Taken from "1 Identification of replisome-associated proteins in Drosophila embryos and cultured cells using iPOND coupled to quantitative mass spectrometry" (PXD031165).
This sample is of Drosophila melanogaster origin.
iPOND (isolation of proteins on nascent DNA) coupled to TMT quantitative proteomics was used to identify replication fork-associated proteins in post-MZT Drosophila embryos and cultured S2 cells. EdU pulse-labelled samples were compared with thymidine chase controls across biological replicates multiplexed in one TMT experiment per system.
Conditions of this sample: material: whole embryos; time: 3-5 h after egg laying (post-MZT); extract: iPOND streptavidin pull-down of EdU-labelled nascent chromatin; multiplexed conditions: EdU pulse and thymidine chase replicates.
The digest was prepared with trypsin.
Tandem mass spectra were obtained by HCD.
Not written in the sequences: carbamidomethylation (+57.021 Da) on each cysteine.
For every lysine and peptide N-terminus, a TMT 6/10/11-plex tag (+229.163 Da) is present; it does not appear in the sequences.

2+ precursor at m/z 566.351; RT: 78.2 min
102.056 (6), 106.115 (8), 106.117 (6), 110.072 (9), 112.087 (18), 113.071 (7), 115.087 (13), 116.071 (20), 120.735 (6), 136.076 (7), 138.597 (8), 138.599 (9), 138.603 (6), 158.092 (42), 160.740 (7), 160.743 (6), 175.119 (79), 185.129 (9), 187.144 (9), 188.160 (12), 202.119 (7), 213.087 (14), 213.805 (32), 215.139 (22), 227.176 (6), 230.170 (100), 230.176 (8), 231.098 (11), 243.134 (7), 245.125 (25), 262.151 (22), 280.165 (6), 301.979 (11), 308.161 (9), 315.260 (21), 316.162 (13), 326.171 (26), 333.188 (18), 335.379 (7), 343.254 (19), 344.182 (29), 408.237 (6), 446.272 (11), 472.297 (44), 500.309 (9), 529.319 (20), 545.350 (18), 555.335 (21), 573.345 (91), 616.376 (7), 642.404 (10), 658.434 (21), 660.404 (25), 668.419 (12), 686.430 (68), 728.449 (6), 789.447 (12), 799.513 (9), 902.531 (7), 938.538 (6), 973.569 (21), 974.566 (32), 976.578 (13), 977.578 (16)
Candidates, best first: {"LETLIASR": 0.99}
Elemental formula: C47[13C]4H91N12[15N]O15; Share of listed intensity explained: 69%; Source protein: Integrator complex subunit 15 (IntS15, Q9VPF9); Residues: 33-40; Order not fixed by the main ion series: none
Assignments:
  102.056 imm. E
  112.087 imm. R-NH3
  158.092 y1-NH3
  175.119 y1
  185.129 internal IA
  187.144 internal TL-CO
  213.087 internal ET-H2O
  215.139 internal TL
  227.176 internal LI
  230.170 tag ion
  231.098 internal ET
  245.125 y2-NH3
  262.151 y2
  315.260 a1
  316.162 y3-NH3
  326.171 internal ETL-H2O
  333.188 y3
  343.254 b1
  344.182 internal ETL
  446.272 y4
  472.297 b2
  545.350 a3
  555.335 b3-H2O
  573.345 b3
  658.434 a4
  660.404 y6
  668.419 b4-H2O
  686.430 b4
  789.447 y7
  799.513 b5